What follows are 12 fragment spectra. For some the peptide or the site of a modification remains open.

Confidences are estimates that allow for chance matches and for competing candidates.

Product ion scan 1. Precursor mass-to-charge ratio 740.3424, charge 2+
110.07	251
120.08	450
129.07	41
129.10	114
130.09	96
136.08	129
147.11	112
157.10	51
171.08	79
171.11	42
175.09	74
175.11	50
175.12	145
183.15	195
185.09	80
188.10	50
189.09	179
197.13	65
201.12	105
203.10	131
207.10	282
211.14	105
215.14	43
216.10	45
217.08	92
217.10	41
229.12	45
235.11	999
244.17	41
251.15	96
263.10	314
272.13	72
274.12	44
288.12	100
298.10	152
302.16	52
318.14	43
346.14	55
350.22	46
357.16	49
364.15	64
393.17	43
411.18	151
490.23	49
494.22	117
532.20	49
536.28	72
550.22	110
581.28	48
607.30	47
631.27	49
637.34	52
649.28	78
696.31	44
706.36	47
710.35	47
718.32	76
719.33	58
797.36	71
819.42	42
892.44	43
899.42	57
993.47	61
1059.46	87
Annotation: a2 (235.11), F immonium (120.08), b2 (263.10), y2 (207.10), H immonium (110.07), y2-18 (189.09), internal-HC(cam) (298.10), internal-IHC(cam) (411.18), internal-TT (203.10), b5 (550.22), internal-TN(deam)A (288.12), internal-IH (251.15), internal-TN(deam) (217.08), b9 (1059.46), internal-TT-18 (185.09), b6 (649.28), y6 (718.32), internal-LT-18 (197.13), b3 (364.15), b8 (899.42), b3-18 (346.14), internal-TT-28 (175.11), b5-18 (532.20), b6-18 (631.27), internal-VIH (350.22), internal-C(cam)L (274.12), internal-LT (215.14), internal-AV (171.11)
Interpretation: DFTN(deam)AVIHC(cam)LTTS
Chance of being right: 98%
Bond coverage: 8 of 12; Observed mass: 1478.670 Da

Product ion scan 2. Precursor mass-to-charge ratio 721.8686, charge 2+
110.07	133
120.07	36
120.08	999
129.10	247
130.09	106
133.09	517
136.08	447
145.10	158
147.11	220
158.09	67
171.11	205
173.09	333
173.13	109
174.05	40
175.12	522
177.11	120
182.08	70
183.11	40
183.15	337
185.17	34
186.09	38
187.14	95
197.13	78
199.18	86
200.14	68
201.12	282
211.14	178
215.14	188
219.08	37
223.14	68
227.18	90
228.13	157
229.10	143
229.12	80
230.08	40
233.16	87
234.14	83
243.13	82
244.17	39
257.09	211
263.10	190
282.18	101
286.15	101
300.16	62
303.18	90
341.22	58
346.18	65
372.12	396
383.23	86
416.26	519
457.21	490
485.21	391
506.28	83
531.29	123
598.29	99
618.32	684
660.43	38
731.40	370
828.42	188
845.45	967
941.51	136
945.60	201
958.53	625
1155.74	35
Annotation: y7 (845.45), y5 (618.32), y8 (958.53), y1 (175.12), y3 (416.26), a4 (457.21), b3 (372.12), b4 (485.21), y6 (731.40), internal-IS (201.12), b2 (257.09), y7-17 (828.42), internal-LN (228.13), a2 (229.10), y8-17 (941.51), y4 (531.29), internal-IS-28 (173.13), y2-17 (286.15), b5 (598.29), internal-IL (227.18), y2 (303.18), internal-IL-28 (199.18), internal-LD (229.12), internal-LN-28 (200.14), y1-17 (158.09), internal-ILN (341.22), internal-IS-18 (183.11)
Interpretation: C(pyrocam)LDILNISDIQR
Chance of being right: 75%
Observed mass: 1441.723 Da

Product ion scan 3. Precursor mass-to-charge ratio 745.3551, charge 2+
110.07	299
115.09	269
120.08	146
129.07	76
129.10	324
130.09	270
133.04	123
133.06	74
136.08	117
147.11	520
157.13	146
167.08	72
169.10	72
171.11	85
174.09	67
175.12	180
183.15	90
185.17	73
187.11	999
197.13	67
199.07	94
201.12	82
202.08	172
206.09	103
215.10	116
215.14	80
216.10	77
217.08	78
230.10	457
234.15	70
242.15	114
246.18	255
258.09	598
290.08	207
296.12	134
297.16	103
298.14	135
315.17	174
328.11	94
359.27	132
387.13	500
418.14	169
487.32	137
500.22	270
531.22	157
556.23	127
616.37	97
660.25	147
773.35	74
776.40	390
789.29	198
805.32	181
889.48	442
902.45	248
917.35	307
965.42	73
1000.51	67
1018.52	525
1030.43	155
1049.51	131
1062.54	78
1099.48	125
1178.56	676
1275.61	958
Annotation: a2 (187.11), y10 (1275.61), y9 (1178.56), internal-PC(cam) (258.09), y8 (1018.52), y1 (147.11), internal-PC(cam)E (387.13), internal-PC(cam)-28 (230.10), y7 (889.48), y6 (776.40), y1-18 (129.10), internal-PC(cam)EL (500.22), y1-17 (130.09), y2 (246.18), internal-C(cam)E (290.08), internal-PC(cam)ELC(cam)E (789.29), internal-C(cam)EQ (418.14), internal-LC(cam)EQ (531.22), internal-PC(cam)ELC(cam) (660.25), y4 (487.32), y3 (359.27), C(cam) immonium (133.04), b2 (215.10), internal-QL (242.15), y5 (616.37), y8-18 (1000.51), internal-VP (197.13)
Interpretation: DVPC(cam)ELC(cam)EQLVK
Chance of being right: 99%
Bond coverage: 10 of 11; Observed mass: 1488.696 Da; Specificity: one end was not made by the enzyme

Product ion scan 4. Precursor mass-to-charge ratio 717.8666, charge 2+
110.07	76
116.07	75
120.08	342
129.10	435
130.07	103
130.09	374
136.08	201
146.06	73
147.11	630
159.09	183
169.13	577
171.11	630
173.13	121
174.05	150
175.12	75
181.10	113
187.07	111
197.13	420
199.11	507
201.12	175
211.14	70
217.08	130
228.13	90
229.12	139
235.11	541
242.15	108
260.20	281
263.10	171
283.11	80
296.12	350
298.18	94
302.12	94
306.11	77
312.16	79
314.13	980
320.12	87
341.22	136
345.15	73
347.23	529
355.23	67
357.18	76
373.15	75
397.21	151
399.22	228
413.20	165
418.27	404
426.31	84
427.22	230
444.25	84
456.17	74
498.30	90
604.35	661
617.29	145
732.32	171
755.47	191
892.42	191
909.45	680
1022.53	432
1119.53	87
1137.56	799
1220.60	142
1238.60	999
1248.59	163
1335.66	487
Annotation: y10 (1238.60), internal-PTD (314.13), y9 (1137.56), y7 (909.45), y5 (604.35), y1 (147.11), internal-PT-28 (171.11), a2 (169.13), y3 (347.23), internal-PT (199.11), y11 (1335.66), y1-18 (129.10), y8 (1022.53), b2 (197.13), y4 (418.27), y1-17 (130.09), internal-PTD-18 (296.12), y2 (260.20), internal-PTDL (427.22), y7-17 (892.42), W immonium (159.09), internal-SL (201.12), internal-PTDLW(kyn)D (732.32), b4 (413.20), internal-PTDLW(kyn) (617.29), y10-18 (1220.60), internal-DL (229.12), internal-TD (217.08), internal-SL-28 (173.13), internal-PT-18 (181.10), b3 (298.18), internal-DW (302.12), internal-W(kyn)D (306.11), internal-DWA (373.15), internal-WAS (345.15)
Interpretation: VPTDLW(kyn)DWASLK
Chance of being right: 85%
Bond coverage: 10 of 11; Observed mass: 1433.719 Da

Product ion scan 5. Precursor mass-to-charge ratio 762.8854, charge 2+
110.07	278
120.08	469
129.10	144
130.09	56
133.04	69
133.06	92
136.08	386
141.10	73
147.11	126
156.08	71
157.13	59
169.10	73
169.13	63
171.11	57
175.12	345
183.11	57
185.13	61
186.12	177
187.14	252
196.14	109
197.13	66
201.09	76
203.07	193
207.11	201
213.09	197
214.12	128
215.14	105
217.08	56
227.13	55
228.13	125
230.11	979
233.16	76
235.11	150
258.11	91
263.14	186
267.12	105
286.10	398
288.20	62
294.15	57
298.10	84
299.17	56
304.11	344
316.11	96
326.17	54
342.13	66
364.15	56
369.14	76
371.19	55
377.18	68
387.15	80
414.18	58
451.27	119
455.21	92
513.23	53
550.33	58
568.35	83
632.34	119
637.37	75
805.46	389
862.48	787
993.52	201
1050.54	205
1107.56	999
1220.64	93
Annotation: y11 (1107.56), y8 (862.48), b3-18 (286.10), y7 (805.46), Y immonium (136.08), y1 (175.12), b3 (304.11), internal-TL-28 (187.14), y10 (1050.54), y9 (993.52), b2 (203.07), internal-VY (263.14), internal-LGG (228.13), y3 (451.27), internal-TL (215.14), y12 (1220.64), y5 (637.37), internal-PA (169.10), internal-PA-28 (141.10), internal-TL-18 (197.13), y2 (288.20), y4 (550.33), internal-LG (171.11), internal-DT (217.08), b6-18 (513.23)
Interpretation: SDTLGGMGPASVYLR isolated at M+1
Chance of being right: 90%
Bond coverage: 12 of 14; Observed mass: 1523.756 Da (M+1 peak)

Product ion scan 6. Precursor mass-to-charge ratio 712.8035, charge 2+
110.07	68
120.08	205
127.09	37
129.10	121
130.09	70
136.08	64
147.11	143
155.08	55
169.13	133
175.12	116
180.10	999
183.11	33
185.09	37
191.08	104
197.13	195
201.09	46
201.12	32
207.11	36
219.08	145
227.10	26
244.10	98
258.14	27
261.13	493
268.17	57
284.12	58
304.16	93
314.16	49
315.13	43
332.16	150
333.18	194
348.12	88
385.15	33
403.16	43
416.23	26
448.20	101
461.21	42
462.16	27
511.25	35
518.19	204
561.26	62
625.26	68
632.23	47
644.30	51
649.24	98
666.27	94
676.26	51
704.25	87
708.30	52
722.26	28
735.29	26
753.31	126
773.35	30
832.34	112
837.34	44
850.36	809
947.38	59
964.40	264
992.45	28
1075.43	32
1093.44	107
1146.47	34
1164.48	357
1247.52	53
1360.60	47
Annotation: y7 (850.36), b2 (261.13), y10 (1164.48), y8 (964.40), internal-PSW(diox)D (518.19), b2-64 (197.13), y3 (333.18), b3 (332.16), internal-M(ox)A (219.08), y1 (147.11), y6 (753.31), y1-18 (129.10), y7-18 (832.34), y9 (1093.44), internal-M(ox)A-28 (191.08), y4 (448.20), y5-17 (649.24), y5 (666.27), internal-M(ox)AE (348.12), internal-PSW(diox)DGE (704.25), y1-17 (130.09), y8-17 (947.38), b3-64 (268.17), y11-64 (1247.52), b3-18 (314.16), internal-AE (201.09), internal-AEN (315.13), internal-PSW(diox) (403.16), b4 (461.21), internal-PS (185.09), b5-64 (511.25), y10-18 (1146.47), internal-PSW(diox)-18 (385.15), y9-18 (1075.43), y2-18 (258.14), y6-18 (735.29)
Interpretation: IM(ox)AENPSW(diox)DGEK
Chance of being right: 90%
Bond coverage: 9 of 11; Observed mass: 1423.592 Da

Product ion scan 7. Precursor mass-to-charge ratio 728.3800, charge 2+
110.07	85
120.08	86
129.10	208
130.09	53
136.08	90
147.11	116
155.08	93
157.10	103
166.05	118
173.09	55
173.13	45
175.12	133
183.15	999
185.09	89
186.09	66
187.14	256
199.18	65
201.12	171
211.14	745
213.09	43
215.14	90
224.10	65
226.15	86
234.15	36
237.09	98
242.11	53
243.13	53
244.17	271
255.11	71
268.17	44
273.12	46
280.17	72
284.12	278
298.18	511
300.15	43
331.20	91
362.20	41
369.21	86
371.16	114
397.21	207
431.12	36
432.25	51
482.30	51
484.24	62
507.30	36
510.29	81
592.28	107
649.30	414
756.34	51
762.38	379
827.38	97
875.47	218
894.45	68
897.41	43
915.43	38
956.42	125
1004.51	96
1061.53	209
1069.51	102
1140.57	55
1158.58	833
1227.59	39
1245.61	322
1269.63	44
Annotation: a2 (183.15), y11 (1158.58), b2 (211.14), b3 (298.18), y6 (649.30), y7 (762.38), y12 (1245.61), internal-PGE (284.12), y2 (244.17), y8 (875.47), y10 (1061.53), y1-18 (129.10), internal-PGEI (397.21), internal-LS (201.12), y1 (147.11), internal-SPGE (371.16), y5 (592.28), internal-SP-28 (157.10), y9 (1004.51), internal-PG (155.08), y3 (331.20), internal-EI-28 (215.14), internal-SP (185.09), y2-18 (226.15), internal-PGEIL (510.29), b3-18 (280.17), internal-SPG-18 (224.10), y11-18 (1140.57), internal-SPG (242.11), y1-17 (130.09), internal-EI (243.13), y4 (432.25), internal-LS-28 (173.13), internal-GEI (300.15), y12-18 (1227.59)
Interpretation: PLSPGEILGC(cam)TSPK
Chance of being right: 99%
Bond coverage: 12 of 13; Observed mass: 1454.745 Da

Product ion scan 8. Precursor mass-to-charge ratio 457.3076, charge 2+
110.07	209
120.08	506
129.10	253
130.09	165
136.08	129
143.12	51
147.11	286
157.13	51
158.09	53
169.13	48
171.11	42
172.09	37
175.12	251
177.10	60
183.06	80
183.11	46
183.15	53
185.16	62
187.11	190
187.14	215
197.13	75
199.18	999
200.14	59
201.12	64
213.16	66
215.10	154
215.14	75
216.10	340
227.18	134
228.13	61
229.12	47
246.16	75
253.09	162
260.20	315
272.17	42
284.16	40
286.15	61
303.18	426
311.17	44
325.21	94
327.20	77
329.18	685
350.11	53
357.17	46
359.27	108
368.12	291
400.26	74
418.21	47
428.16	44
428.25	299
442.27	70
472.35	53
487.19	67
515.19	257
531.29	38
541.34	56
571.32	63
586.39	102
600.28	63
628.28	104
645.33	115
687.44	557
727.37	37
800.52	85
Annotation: a2 (199.18), internal-ITN (329.18), y6 (687.44), y2 (260.20), internal-TNLV (428.25), y1 (147.11), y1-18 (129.10), y1-17 (130.09), b2 (227.18), y3 (359.27), y5 (586.39), y7 (800.52), internal-NLV (327.20), b4 (442.27), y4 (472.35), internal-ITN-18 (311.17)
Interpretation: LITNLVIK
Chance of being right: 75%
Runners-up: LLNTVILK - 20%
Observed mass: 912.601 Da

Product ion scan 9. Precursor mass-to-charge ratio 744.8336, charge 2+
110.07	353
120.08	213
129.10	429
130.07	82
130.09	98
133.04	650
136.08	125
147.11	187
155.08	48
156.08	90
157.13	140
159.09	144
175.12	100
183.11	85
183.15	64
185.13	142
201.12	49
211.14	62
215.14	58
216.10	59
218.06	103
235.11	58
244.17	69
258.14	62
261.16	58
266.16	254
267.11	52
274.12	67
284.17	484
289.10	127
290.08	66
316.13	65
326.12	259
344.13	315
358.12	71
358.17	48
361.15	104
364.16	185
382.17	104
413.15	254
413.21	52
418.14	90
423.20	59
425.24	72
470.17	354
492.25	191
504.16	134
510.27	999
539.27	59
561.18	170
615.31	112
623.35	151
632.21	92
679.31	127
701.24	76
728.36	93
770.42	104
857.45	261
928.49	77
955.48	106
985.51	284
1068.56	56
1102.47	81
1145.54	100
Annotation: y4 (510.27), C(cam) immonium (133.04), y2 (284.17), y1-18 (129.10), H immonium (110.07), b3 (344.13), y9 (985.51), y7 (857.45), b3-18 (326.12), y2-18 (266.16), F immonium (120.08), y4-18 (492.25), y1 (147.11), internal-PEH (364.16), b5 (561.18), y5 (623.35), b4 (504.16), internal-C(cam)GA (289.10), internal-SLC(cam) (361.15), y6 (770.42), internal-C(cam)G (218.06), y10 (1145.54), y1-17 (130.09), b6 (632.21), internal-SL-18 (183.11), y8 (928.49), b7-18 (701.24), internal-LC(cam) (274.12), a3 (316.13), internal-LP-28 (183.15), internal-LP (211.14), internal-GAS (216.10), internal-FL (261.16), internal-SF (235.11), internal-EH (267.11), y3 (413.21), internal-SL (201.12)
Interpretation: C(pyrocam)SLC(cam)GASFLPEHK
Chance of being right: 70%
Observed mass: 1487.653 Da

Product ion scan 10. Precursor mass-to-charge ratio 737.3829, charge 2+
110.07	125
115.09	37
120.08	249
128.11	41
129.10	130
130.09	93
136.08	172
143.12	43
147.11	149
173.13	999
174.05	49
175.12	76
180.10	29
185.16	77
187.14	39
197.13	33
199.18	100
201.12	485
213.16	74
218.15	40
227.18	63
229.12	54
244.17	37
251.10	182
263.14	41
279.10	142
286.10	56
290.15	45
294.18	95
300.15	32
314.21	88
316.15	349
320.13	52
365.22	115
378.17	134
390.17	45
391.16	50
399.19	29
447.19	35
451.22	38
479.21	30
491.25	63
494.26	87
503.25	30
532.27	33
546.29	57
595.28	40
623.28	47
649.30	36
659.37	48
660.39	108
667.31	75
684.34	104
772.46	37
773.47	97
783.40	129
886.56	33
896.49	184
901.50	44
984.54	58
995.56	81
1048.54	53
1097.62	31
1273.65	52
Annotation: a2 (173.13), b2 (201.12), b3 (316.15), F immonium (120.08), y7 (896.49), internal-DY-28 (251.10), Y immonium (136.08), y1 (147.11), internal-DY (279.10), internal-DYV (378.17), y1-18 (129.10), y6 (783.40), y3 (365.22), y5 (684.34), y2 (294.18), y1-17 (130.09), y4 (494.26), y8 (995.56), internal-VL-28 (185.16), y5-17 (667.31), internal-VL (213.16), internal-IDYV (491.25), internal-ID (229.12), internal-W(kyn)E (320.13), y10 (1273.65), internal-W(kyn)EA (391.16), internal-VW(kyn) (290.15), internal-YV (263.14), a4 (451.22), internal-LVW(kyn)E (532.27), b4 (479.21)
Interpretation: SIDYVLVW(kyn)EAFK
Chance of being right: 90%
Bond coverage: 10 of 11; Observed mass: 1472.751 Da

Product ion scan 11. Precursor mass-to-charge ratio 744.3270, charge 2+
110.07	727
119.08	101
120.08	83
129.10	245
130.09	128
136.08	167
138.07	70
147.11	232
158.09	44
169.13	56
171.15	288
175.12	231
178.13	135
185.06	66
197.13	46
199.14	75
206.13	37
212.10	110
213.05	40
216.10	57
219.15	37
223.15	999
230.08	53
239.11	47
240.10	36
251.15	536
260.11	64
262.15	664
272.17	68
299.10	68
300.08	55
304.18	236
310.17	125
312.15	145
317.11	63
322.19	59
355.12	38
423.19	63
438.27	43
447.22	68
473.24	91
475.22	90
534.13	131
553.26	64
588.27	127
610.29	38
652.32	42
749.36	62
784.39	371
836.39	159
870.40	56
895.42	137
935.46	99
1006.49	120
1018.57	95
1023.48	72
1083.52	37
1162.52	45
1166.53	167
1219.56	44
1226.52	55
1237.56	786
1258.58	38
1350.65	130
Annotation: y6 (784.39), y1-18 (129.10), y1 (147.11), Y immonium (136.08), y7-17 (895.42), y1-17 (130.09), y4 (588.27), y2 (310.17), y3 (473.24), y8-17 (1023.48), b3-18 (299.10), b3 (317.11), b3-17 (300.08), b2 (230.08), b2-17 (213.05), y10 (1258.58)
Interpretation: NN(deam)SMQQPVDYYK
Chance of being right: 80%
Runners-up: N(deam)NSMQQPVDYYK - 20%
Observed mass: 1486.639 Da

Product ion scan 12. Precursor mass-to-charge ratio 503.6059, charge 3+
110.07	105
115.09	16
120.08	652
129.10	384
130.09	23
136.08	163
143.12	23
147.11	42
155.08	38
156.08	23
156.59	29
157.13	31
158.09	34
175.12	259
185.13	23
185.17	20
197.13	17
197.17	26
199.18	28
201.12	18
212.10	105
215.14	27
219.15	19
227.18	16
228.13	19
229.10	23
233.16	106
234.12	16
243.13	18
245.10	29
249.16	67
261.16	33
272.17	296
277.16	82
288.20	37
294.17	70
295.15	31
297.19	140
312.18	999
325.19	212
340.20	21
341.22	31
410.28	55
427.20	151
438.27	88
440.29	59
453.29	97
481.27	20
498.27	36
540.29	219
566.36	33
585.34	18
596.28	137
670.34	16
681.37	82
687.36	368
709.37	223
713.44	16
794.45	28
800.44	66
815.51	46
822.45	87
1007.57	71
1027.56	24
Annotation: y2 (312.18), F immonium (120.08), y5 (687.36), y1 (175.12), b7 (709.37), y4 (540.29), internal-PGGL (325.19), y3 (427.20), b6 (596.28), internal-LF-28 (233.16), internal-PGG (212.10), H immonium (110.07), internal-PGGLL (438.27), b8 (822.45), a7 (681.37), y6 (800.44), internal-PG (155.08), y1-17 (158.09), internal-LF (261.16), internal-GGLL (341.22), y2^2 (156.59), internal-LL-28 (199.18), a2 (229.10), internal-KPGG (340.20), internal-GGL (228.13), internal-PGGLLF (585.34), internal-LL (227.18)
Interpretation: C(pyrocam)LKPGGLLFIDHR
Chance of being right: 70%
Observed mass: 1507.796 Da

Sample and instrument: Species listed for the study: Spodoptera frugiperda and Trichoplusia ni. The proteins had been digested by trypsin. Charge deconvolution was applied to those fragments whose charge was readable.